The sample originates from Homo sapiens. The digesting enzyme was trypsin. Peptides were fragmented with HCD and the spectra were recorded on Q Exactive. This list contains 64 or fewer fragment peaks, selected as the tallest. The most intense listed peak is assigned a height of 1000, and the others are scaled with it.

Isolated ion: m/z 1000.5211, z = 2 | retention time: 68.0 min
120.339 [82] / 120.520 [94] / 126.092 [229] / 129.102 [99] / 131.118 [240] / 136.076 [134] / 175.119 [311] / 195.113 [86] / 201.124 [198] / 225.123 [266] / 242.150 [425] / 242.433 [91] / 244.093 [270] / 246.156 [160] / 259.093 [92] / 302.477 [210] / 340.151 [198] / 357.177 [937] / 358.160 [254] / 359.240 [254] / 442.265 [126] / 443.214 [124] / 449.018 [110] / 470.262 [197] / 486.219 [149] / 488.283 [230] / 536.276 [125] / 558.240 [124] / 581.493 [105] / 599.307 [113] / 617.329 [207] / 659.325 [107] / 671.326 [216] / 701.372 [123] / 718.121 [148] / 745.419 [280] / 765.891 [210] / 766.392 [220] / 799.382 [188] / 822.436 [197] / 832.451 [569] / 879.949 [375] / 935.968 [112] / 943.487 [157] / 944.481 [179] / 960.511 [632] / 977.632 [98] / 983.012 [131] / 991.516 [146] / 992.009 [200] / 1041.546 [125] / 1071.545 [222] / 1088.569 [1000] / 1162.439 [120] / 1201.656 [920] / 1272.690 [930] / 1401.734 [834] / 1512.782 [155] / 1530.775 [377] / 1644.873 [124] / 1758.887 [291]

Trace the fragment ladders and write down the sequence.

At charge 2+, a precursor m/z of 1000.5211 gives a neutral mass of 1999.028 Da.

Stepping through the y ions from the C-terminus, beginning from water plus a proton (19.018):
y1 175.119: +156.101 = R
y2 246.156: +71.037 = A
y3 359.240: +113.084 = L/I
y4 488.283: +129.043 = E
y5 617.329: +129.046 = E
y6 745.419: +128.090 = K
y7 832.451: +87.032 = S
y8 960.511: +128.060 = Q
y9 1088.569: +128.058 = Q
y10 1201.656: +113.087 = L/I
y11 1272.690: +71.034 = A
y12 1401.734: +129.044 = E
y13 1530.775: +129.041 = E
y15 1758.887: +228.112 = a gap consistent with D + L/I, or E + V, or M + P
Final y -> MH+: 241.15 = a gap consistent with L/I + Q

b series from the N-terminal end, starting value H+ (1.007):
b2 242.150: +241.143 = a gap consistent with L/I + Q
b3 357.177: +115.027 = D
b4 470.262: +113.085 = L/I
b5 599.307: +129.045 = E
b7 799.382: +200.075 = a gap consistent with A + E

These steps get as far as <gap 241.143>DLEEALQQSKEELAR, leaving the gaps open. Each L may be isoleucine.

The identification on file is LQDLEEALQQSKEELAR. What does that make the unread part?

- LQ: calculated 241.143, observed 241.143
Its calculated mass is 1999.022 Da, and the precursor gives 1999.028.

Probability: 99%
Interpreted peaks: y1 175.119 | y2 246.156 | y3 359.240 | y4 488.283 | y5 617.329 | y6 745.419 | y7 832.451 | y8 960.511 | y9 1088.569 | y10 1201.656 | y11 1272.690 | y12 1401.734 | y12²⁺ 701.372 | y13 1530.775 | y13²⁺ 765.891 | y14²⁺ 822.436 | y15 1758.887 | y15²⁺ 879.949 | b2 242.150 | b3 357.177 | b4 470.262 | b5 599.307 | b7 799.382 | y8-NH3 943.487 | y9-NH3 1071.545 | y9-NH3²⁺ 536.276 | b2-NH3 225.123 | b3-NH3 340.151 | a4 442.265 | precursor-H2O²⁺ 991.516 | precursor-NH3²⁺ 992.009 | internal QD 244.093 | internal EE 259.093 | internal DLE 358.160 | internal LEEA 443.214 | internal QDLE 486.219 | y13²⁺ isotope 766.392